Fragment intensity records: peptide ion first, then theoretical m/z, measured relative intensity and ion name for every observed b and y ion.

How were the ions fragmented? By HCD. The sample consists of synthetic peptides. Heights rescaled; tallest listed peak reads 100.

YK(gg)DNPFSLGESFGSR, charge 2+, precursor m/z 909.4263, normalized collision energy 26
175.119; 13 = y1,
319.172; 15 = y3,
406.208; 23 = b2,
521.235; 22 = b3,
553.273; 21 = y5,
635.278; 32 = b4,
739.337; 71 = y7,
827.895; 20 = y14++,
852.421; 51 = y8,
879.400; 21 = b6,
939.453; 37 = y9,
966.432; 12 = b7,
1079.516; 28 = b8,
1136.537; 7 = b9,
1183.574; 100 = y11,
1265.580; 9 = b10,
1297.617; 34 = y12,
1412.644; 66 = y13

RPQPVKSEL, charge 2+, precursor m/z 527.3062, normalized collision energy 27
132.102; 4 = y1,
254.161; 14 = b2,
261.145; 8 = y2,
348.177; 13 = y3,
353.722; 2 = b6++,
382.220; 30 = b3,
397.238; 22 = b7++,
461.759; 99 = b8++,
476.271; 16 = y4,
578.341; 63 = b5,
672.393; 10 = y6,
706.436; 100 = b6,
793.468; 29 = b7,
897.504; 5 = y8,
922.510; 4 = b8

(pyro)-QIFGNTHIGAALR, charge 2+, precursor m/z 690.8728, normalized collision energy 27
175.119; 20 = y1,
288.203; 10 = y2,
359.240; 14 = y3,
369.224; 15 = y7++,
372.192; 10 = b3,
419.748; 10 = y8++,
429.213; 6 = b4,
430.277; 8 = y4,
476.770; 11 = y9++,
487.299; 100 = y5,
505.281; 38 = y10++,
578.815; 55 = y11++,
600.383; 53 = y6,
644.304; 25 = b6,
737.442; 43 = y7,
781.363; 36 = b7,
838.489; 25 = y8,
894.447; 40 = b8,
951.468; 7 = b9,
952.532; 8 = y9,
1009.554; 11 = y10,
1022.505; 9 = b10,
1093.542; 10 = b11,
1206.627; 11 = b12

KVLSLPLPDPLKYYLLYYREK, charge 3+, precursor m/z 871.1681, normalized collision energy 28
228.171; 8 = b2,
341.255; 6 = b3,
428.287; 3 = b4,
541.371; 29 = b5,
595.320; 5 = y4,
719.890; 3 = y10++,
732.945; 3 = b13++,
751.508; 5 = b7,
758.383; 9 = y5,
814.477; 6 = b14++,
824.958; 35 = y12++,
927.561; 3 = b16++,
930.998; 27 = y14++,
963.587; 14 = b9,
984.551; 8 = y7,
1036.067; 100 = y16++,
1092.609; 14 = y17++,
1136.125; 21 = y18++,
1147.615; 8 = y8,
1173.724; 5 = b11,
1192.667; 30 = y19++,
1242.201; 8 = y20++,
1310.678; 6 = y9

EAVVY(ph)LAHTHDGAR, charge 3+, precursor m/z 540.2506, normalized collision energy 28
175.119; 6 = y1,
201.087; 18 = b2,
300.155; 6 = b3,
303.178; 14 = y3,
397.189; 6 = y7++,
418.204; 2 = y4,
432.707; 10 = y8++,
489.249; 19 = y9++,
555.263; 8 = y5,
610.764; 100 = y10++,
656.311; 12 = y6,
660.298; 85 = y11++,
709.832; 19 = y12++,
745.351; 4 = y13++,
793.370; 6 = y7,
864.407; 5 = y8,
977.491; 2 = y9

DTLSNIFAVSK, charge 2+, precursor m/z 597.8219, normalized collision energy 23
147.113; 4 = y1,
217.082; 35 = b2,
234.145; 36 = y2,
330.166; 8 = b3,
333.213; 12 = y3,
404.250; 13 = y4,
417.198; 11 = b4,
489.785; 30 = y9++,
531.241; 3 = b5,
540.308; 3 = y10++,
551.319; 37 = y5,
644.325; 10 = b6,
664.403; 17 = y6,
778.446; 37 = y7,
791.393; 2 = b7,
862.430; 3 = b8,
865.478; 100 = y8,
961.499; 8 = b9,
978.562; 42 = y9

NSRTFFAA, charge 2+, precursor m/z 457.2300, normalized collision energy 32
161.092; 65 = y2,
202.082; 2 = b2,
230.119; 2 = b4++,
303.653; 6 = b5++,
308.160; 2 = y3,
358.183; 3 = b3,
377.188; 2 = b6++,
412.706; 3 = b7++,
459.231; 30 = b4,
606.299; 47 = b5,
753.368; 100 = b6,
824.405; 35 = b7

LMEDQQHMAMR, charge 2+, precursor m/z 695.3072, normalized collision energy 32
175.119; 33 = y1,
245.132; 35 = b2,
306.159; 22 = y2,
323.152; 6 = y5++,
374.174; 7 = b3,
377.197; 47 = y3,
387.181; 3 = y6++,
451.210; 7 = y7++,
489.201; 9 = b4,
508.237; 58 = y4,
508.724; 29 = y8++,
573.245; 45 = y9++,
617.260; 4 = b5,
638.765; 66 = y10++,
645.296; 90 = y5,
745.319; 4 = b6,
773.355; 54 = y6,
882.377; 9 = b7,
901.413; 43 = y7,
1013.418; 7 = b8,
1016.440; 56 = y8,
1084.455; 6 = b9,
1145.483; 100 = y9,
1276.523; 17 = y10

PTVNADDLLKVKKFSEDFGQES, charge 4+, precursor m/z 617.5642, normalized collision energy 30
106.050; 100 = y1,
199.108; 55 = b2,
235.092; 16 = y2,
298.176; 9 = b3,
363.151; 1 = y3,
412.219; 12 = b4,
474.949; 3 = b13+++,
483.256; 8 = b5,
523.971; 5 = b14+++,
534.290; 1 = b10++,
583.824; 8 = b11++,
595.996; 5 = b16+++,
598.283; 8 = b6,
634.339; 20 = b17+++,
683.361; 45 = b18+++,
702.369; 69 = b19+++,
713.310; 18 = b7,
745.055; 74 = b20+++,
785.454; 6 = b14++,
788.069; 22 = b21+++,
821.428; 27 = y14++,
826.394; 8 = b8,
828.970; 2 = b15++,
877.970; 10 = y15++,
893.491; 5 = b16++,
939.478; 9 = b9,
951.004; 5 = b17++,
1024.539; 8 = b18++,
1053.049; 8 = b19++

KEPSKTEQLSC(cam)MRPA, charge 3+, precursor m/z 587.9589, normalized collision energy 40
187.108; 31 = y2,
258.145; 17 = b2,
343.209; 14 = y3,
442.230; 6 = b4,
474.249; 19 = y4,
634.280; 31 = y5,
660.824; 14 = y11++,
704.340; 8 = y12++,
721.312; 100 = y6,
752.866; 17 = y13++,
834.396; 47 = y7,
962.455; 36 = y8,
1091.497; 33 = y9,
1192.545; 42 = y10

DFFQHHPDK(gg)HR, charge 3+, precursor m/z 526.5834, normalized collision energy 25
175.119; 5 = y1,
263.103; 16 = b2,
277.662; 3 = y3++,
312.178; 1 = y2,
383.701; 33 = y5++,
406.677; 2 = b6++,
410.171; 3 = b3,
452.231; 11 = y6++,
512.717; 2 = b8++,
520.760; 25 = y7++,
554.316; 5 = y3,
584.790; 16 = y8++,
658.324; 100 = y9++,
669.343; 2 = y4,
675.289; 4 = b5,
702.316; 3 = b10++,
731.858; 2 = y10++,
766.395; 19 = y5,
812.347; 10 = b6,
903.454; 4 = y6,
1024.427; 2 = b8